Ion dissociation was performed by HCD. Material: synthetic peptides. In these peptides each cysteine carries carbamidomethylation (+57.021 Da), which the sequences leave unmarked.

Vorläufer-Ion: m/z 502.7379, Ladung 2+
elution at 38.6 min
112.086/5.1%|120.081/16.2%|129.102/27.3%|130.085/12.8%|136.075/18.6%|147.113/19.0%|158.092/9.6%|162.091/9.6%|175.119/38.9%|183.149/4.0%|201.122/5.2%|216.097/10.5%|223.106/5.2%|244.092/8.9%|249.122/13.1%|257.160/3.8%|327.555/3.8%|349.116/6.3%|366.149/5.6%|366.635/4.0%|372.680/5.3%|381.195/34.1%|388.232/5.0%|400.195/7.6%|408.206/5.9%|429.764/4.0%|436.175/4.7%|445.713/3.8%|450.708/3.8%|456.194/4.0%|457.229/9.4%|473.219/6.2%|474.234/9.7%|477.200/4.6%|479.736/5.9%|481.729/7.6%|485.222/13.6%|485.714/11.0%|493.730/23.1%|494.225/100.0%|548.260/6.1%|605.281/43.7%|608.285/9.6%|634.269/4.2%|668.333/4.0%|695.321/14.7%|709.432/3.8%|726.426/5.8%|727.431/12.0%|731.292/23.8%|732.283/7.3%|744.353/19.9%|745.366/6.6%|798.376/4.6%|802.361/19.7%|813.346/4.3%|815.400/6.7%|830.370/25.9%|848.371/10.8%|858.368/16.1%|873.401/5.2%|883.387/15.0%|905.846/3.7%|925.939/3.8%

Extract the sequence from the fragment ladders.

The neutral mass of the precursor (m/z 502.7379, 2+) is 1003.461 Da.

y series, C-terminal residue first, counted from water plus a proton (19.018):
y1 175.119: +156.101 = R
y3 388.232: +213.113 = a gap that fits G + R, or N + V (order open)
y4 548.260: +160.028 = C(+57.02)
y5 605.281: +57.021 = G
Subtracting the last y ion from MH+: 399.19 = a gap of unknown composition

b ladder (N-terminus first), start = proton (1.007):
b2 244.092: +243.085 = a gap that fits D + Q, or E + N, or G + W (order open)
b3 400.195: +156.103 = R
b? 731.292: +331.097 = a gap of unknown composition
b? 830.370: +99.078 = V
(MH+ - H2O) less the final b ion: 156.09 = R

b 731.292 plus y 388.232 differs from the neutral mass plus two protons by 114.05 = N

Result: [243.085]RGCNVR, incomplete where a mass is shown.

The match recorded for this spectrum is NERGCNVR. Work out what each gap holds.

- NE: calculated 243.086, observed 243.085
Calculated mass 1003.462 Da; observed 1003.461 Da.

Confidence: 0.99
Fragment matches: y1 (175.12), y3 (388.23), y4 (548.26), y5 (605.28), y6^2+ (381.20), y7^2+ (445.71), b2 (244.09), b3 (400.20), b6 (731.29), b6^2+ (366.15), b7 (830.37), y1-17 (158.09), y2-17 (257.16), y6-17 (744.35), y6-17^2+ (372.68), y7-17 (873.40), b7-17 (813.35), a2 (216.10), a7 (802.36), precursor-18^2+ (493.73), precursor-17^2+ (494.23), R-17 immonium (112.09)